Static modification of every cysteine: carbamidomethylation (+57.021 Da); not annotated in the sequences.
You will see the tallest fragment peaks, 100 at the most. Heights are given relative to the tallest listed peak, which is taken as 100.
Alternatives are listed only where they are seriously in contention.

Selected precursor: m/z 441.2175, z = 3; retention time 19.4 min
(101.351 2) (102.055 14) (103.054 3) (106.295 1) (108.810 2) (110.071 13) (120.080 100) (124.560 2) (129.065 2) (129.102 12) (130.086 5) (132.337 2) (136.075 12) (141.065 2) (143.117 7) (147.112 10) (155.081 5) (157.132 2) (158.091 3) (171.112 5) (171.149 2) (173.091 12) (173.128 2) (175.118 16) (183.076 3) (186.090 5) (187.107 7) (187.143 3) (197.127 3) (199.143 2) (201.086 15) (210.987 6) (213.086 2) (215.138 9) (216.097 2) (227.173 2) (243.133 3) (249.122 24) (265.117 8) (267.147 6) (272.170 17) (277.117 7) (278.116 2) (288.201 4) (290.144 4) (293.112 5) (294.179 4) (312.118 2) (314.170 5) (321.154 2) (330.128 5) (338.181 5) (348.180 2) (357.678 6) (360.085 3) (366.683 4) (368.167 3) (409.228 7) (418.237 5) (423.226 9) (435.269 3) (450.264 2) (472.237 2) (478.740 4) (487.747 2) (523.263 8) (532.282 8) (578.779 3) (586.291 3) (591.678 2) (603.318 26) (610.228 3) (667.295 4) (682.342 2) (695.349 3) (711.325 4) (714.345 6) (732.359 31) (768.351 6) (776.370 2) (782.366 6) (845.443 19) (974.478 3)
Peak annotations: y1 at 175.118 | y2 at 290.144 | y3 at 418.237 | y4 at 532.282 | y5 at 603.318 | y6 at 732.359 | y6++ at 366.683 | y7 at 845.443 | y7++ at 423.226 | y8 at 974.478 | y8++ at 487.747 | y9++ at 523.263 | b2 at 277.117 | y1-NH3 at 158.091 | y5-NH3 at 586.291 | y6-H2O at 714.345 | y6-H2O++ at 357.678 | y8-H2O++ at 478.740 | y10-H2O++ at 578.779 | a2 at 249.122 | int(EA-CO) at 173.091 | int(EA-H2O) at 183.076 | int(EA) at 201.086 | int(EI-CO) at 215.138 | int(EI) at 243.133 | int(EAE-H2O) at 312.118 | int(AEI) at 314.170 | int(EAE) at 330.128 | immonium E at 102.055 | immonium F at 120.080
Top candidate: FEAEIEANKDR (prob. 99%)
Molecular formula: C56H88N16O21 | Explained intensity: 61% | Backbone bonds with an ion: 9 of 10 | Protein match: Spectrin alpha chain, non-erythrocytic 1-like (LOC116308157, A0A6P8J9G7) | Neutral mass: 1320.631 Da | Peptide ends: one end was not made by the enzyme

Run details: The biological material was derived from Actinia fragacea. Sample details: extract: SDT buffer protein extract, trypsin digest. Digestion protease: trypsin. Instrument | Q Exactive HF.